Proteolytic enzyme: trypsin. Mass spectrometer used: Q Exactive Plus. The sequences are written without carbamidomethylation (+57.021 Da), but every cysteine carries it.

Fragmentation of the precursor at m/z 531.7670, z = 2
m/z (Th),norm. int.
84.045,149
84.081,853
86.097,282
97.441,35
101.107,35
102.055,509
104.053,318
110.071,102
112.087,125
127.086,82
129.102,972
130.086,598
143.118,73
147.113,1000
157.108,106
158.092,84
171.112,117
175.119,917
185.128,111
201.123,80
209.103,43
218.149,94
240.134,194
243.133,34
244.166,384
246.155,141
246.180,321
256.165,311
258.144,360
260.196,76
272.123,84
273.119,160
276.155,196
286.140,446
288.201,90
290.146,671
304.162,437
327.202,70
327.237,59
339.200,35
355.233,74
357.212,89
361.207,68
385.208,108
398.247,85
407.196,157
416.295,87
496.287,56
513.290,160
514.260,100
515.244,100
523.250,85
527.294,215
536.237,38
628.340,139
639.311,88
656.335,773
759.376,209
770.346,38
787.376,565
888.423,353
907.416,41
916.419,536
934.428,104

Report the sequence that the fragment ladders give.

The uncharged mass of the precursor at m/z 531.7670 (2+) is 1061.519 Da.

y series, reading in from the C-terminus, initial value water plus a proton (19.018):
y1 147.113: +128.095 = K
y2 276.155: +129.042 = E
y3 407.196: +131.041 = M
y4 536.237: +129.041 = E
From the final y ion to the whole peptide (MH+): 526.29 = an unread stretch

b series, read from the N-terminus, beginning at a proton (1.007):
b? 398.247: +397.240 = an unread stretch
b? 527.294: +129.047 = E
b? 656.335: +129.041 = E
b? 787.376: +131.041 = M
b? 916.419: +129.043 = E
Taking water and the last b ion from MH+ leaves 128.10 = K

The steps fix (397.240 Da)EEMEK, where a mass stands for residues that they leave open.

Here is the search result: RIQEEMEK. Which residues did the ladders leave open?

RIQ accounts for the 397.240 gap (calc. 397.244).
Peptide mass: 1061.518 Da (calculated).

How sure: firm
Interpreted peaks:
| m/z | ion |
|---|---|
| 147.113 | y1 |
| 276.155 | y2 |
| 407.196 | y3 |
| 536.237 | y4 |
| 398.247 | b3 |
| 527.294 | b4 |
| 656.335 | b5 |
| 787.376 | b6 |
| 916.419 | b7 |
| 129.102 | y1-H2O |
| 130.086 | y1-NH3 |
| 258.144 | y2-H2O |
| 639.311 | b5-NH3 |
| 770.346 | b6-NH3 |
| 628.340 | a5 |
| 759.376 | a6 |
| 888.423 | a7 |
| 523.250 | p-NH3 2+ |
| 84.045 | Imm-E-H2O |
| 84.081 | Imm-K-NH3 |
| 86.097 | Imm-L/I |
| 101.107 | Imm-K |
| 102.055 | Imm-E |
| 104.053 | Imm-M |
| 112.087 | Imm-R-NH3 |